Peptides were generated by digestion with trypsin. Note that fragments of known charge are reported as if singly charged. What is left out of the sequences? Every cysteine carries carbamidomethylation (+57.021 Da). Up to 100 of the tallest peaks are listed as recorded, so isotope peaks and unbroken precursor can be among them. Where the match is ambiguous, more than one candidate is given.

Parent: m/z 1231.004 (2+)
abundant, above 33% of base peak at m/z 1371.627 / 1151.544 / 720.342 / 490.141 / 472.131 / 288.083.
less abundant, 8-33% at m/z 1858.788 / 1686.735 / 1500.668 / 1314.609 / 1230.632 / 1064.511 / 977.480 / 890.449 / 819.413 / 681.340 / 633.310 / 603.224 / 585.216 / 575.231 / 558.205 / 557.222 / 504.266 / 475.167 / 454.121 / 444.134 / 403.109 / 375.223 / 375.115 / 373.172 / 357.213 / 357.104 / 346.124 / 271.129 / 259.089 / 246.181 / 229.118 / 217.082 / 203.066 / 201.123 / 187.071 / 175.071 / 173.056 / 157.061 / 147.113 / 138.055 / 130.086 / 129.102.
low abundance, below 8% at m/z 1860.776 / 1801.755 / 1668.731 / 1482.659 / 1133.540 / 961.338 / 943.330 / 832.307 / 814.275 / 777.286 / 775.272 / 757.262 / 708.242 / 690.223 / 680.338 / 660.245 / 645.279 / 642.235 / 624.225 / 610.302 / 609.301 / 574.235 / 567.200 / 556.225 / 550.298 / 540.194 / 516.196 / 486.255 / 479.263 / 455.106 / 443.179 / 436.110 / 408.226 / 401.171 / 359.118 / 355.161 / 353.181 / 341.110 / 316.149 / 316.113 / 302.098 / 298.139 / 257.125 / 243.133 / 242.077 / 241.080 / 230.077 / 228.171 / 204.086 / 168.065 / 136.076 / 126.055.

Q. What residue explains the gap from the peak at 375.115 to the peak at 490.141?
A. The residue mass of aspartate (D) is 115.027, which matches the gap of 115.026.

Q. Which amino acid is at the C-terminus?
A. K, lysine.

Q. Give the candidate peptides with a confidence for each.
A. {"SDGDDIGDGEEGYSSSAVSEEEVK": 0.99}

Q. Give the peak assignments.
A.
147.11	y1
246.18	y2
375.22	y3
504.27	y4
633.31	y5
720.34	y6
819.41	y7
890.45	y8
977.48	y9
1064.51	y10
1151.54	y11
1314.61	y12
1371.63	y13
1500.67	y14
1686.74	y16
1801.76	y17
1858.79	y18
203.07	b2
375.12	b4
490.14	b5
603.22	b6
660.25	b7
775.27	b8
961.34	b10
129.10	y1-H2O
130.09	y1-NH3
228.17	y2-H2O
357.21	y3-H2O
486.26	y4-H2O
1133.54	y11-H2O
1482.66	y14-H2O
1668.73	y16-H2O
242.08	b3-H2O
357.10	b4-H2O
472.13	b5-H2O
585.22	b6-H2O
642.24	b7-H2O
757.26	b8-H2O
943.33	b10-H2O
175.07	a2
575.23	a6
173.06	int(DG)
187.07	int(GE)
201.12	int(DI-CO)
217.08	int(SE)
229.12	int(DI)
230.08	int(GDG)
288.08	int(DGD)
298.14	int(VSE-H2O)
302.10	int(DGE)
316.11	int(GEE)
316.15	int(VSE)
346.12	int(SEE)
359.12	int(GDGE)
403.11	int(DGDD)
475.17	int(SEEE)
136.08	imm. Y

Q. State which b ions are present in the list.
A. b2, b4, b5, b6, b7, b8 and b10.